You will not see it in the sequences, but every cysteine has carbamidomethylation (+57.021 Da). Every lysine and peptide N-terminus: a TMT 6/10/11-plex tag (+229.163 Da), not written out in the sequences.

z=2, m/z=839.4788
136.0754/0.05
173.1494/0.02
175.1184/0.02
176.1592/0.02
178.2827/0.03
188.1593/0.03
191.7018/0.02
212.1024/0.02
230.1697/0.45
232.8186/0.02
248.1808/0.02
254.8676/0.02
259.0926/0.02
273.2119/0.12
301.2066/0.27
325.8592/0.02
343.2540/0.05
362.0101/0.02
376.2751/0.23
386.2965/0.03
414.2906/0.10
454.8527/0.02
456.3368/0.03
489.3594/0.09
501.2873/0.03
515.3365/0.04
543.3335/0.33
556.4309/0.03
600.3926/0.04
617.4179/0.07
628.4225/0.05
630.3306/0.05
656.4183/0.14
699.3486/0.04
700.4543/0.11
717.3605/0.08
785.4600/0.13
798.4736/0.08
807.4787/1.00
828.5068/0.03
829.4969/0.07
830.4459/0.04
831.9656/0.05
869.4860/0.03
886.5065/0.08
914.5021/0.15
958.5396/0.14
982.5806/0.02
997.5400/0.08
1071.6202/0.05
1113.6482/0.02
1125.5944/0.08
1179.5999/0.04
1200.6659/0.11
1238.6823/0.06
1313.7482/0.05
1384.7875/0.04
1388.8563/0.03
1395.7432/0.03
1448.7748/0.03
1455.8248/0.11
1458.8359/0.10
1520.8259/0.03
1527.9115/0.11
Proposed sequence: ALEIEEM[Oxidation]QLK [almost certain]
Monoisotopic mass: 1676.9425 Da; Precursor error: +0.4 ppm; Backbone bonds with an ion: 9 of 9; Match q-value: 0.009; Order not shown by the fragments: none
Annotation:
* 230.17 = intact tag
* 273.21 = a(1)
* 301.21 = b(1)
* 376.28 = y(1)
* 386.30 = a(2)
* 414.29 = b(2)
* 489.36 = y(2)
* 515.34 = a(3)
* 543.33 = b(3)
* 600.39 = y(3)-NH3
* 617.42 = y(3)
* 628.42 = a(4)
* 656.42 = b(4)
* 700.45 = y(4)-CH4SO
* 785.46 = b(5)
* 807.48 = precursor-CH4SO++
* 829.50 = y(5)-CH4SO
* 886.51 = a(6)
* 914.50 = b(6)
* 958.54 = y(6)-CH4SO
* 997.54 = b(7)-CH4SO
* 1071.62 = y(7)-CH4SO
* 1125.59 = b(8)-CH4SO
* 1200.67 = y(8)-CH4SO
* 1238.68 = b(9)-CH4SO
* 1313.75 = y(9)-CH4SO

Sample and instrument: Proteolytic enzyme: trypsin. Instrument = Orbitrap Fusion Lumos.